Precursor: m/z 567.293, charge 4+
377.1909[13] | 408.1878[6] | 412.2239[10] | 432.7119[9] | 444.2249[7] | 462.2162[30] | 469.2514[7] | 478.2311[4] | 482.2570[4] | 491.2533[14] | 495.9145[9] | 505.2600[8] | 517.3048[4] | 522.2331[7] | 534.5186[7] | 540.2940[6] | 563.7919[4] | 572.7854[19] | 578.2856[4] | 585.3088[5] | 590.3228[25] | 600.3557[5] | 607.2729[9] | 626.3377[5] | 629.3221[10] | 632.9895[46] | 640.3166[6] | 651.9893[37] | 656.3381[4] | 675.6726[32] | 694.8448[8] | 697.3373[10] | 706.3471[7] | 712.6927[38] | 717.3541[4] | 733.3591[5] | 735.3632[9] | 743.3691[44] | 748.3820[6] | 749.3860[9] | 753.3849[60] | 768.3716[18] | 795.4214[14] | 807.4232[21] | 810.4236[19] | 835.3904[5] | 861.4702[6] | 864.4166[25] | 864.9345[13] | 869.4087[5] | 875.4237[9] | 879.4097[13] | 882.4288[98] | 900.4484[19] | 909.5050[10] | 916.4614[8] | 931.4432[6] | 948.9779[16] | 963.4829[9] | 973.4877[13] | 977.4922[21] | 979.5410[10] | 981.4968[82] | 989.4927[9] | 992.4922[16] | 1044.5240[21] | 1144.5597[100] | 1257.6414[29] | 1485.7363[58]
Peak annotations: 462.2162 (y4), 590.3228 (y5 +K), 753.3849 (y6 +Y), 377.1909 (y6++), 882.4288 (y7 +E), 981.4968 (y8 +V), 491.2533 (y8++), 1144.5597 (y9 +Y), 572.7854 (y9++), 1257.6414 (y10 +I), 629.3221 (y10++), 694.8448 (y11++ +M), 1485.7363 (y12 +P), 743.3691 (y12++), 495.9145 (y12+++), 807.4232 (y13++ +K), 864.9345 (y14++ +D), 900.4484 (y15++ +A), 948.9779 (y16++ +P), 632.9895 (y16+++), 977.4922 (y17++ +G), 651.9893 (y17+++), 675.6726 (y18+++ +A), 505.2600 (b10++), 735.3632 (y6-H2O), 864.4166 (y7-H2O), 432.7119 (y7-H2O++), 963.4829 (y8-H2O), 992.4922 (b10-NH3), 748.3820 (b14-H2O++), 412.2239 (internal-PADK), 478.2311 (internal-EYKG), 640.3166 (internal-PADKPM), 733.3591 (internal-PMIYVE)
Possible peptides: {"IQAGPADKPMIYVEYKGEEK": 0.99}
PTMs: none
Calculated mass: 2265.1351 Da
Explained intensity: 74%
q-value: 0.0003
Precursor neutral mass: 2265.143 Da
Residues whose order the peaks leave open: I1-Q2, G17-K20

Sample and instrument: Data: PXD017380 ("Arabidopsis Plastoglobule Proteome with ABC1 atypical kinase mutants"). Sample organism: Arabidopsis thaliana. Sample details: strain: Col-0; time: 2.5 weeks growth; medium: soil, 16 hour photoperiod. Proteins were digested with trypsin. The measurements were made on Q Exactive.